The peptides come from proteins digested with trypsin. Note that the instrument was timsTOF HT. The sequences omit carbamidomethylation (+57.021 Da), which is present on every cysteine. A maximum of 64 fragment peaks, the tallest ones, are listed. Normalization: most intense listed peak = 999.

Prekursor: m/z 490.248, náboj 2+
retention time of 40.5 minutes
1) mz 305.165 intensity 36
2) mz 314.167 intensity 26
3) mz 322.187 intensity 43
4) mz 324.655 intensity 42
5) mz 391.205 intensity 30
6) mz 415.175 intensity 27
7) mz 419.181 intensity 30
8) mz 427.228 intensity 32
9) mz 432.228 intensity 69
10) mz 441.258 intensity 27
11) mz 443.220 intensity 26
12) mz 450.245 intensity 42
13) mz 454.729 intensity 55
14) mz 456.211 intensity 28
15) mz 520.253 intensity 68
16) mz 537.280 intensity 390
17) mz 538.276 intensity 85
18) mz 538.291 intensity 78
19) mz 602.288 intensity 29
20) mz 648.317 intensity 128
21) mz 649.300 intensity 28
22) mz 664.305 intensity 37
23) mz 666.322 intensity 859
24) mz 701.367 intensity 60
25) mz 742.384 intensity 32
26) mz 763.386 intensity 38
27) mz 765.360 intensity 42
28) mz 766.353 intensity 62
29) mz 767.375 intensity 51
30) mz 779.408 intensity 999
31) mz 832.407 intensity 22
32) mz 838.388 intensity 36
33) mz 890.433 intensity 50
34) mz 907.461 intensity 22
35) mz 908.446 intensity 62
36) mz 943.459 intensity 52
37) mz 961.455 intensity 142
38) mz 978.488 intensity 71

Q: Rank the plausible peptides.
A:
1. AELESQFR (very high)

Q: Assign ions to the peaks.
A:
  305.165 y2-NH3
  314.167 b3
  322.187 y2
  324.655 y5-H2O^2
  443.220 b4
  450.245 y3
  454.729 y7^2
  520.253 y4-NH3
  537.280 y4
  648.317 y5-H2O
  649.300 y5-NH3
  666.322 y5
  779.408 y6
  890.433 y7-H2O
  908.446 y7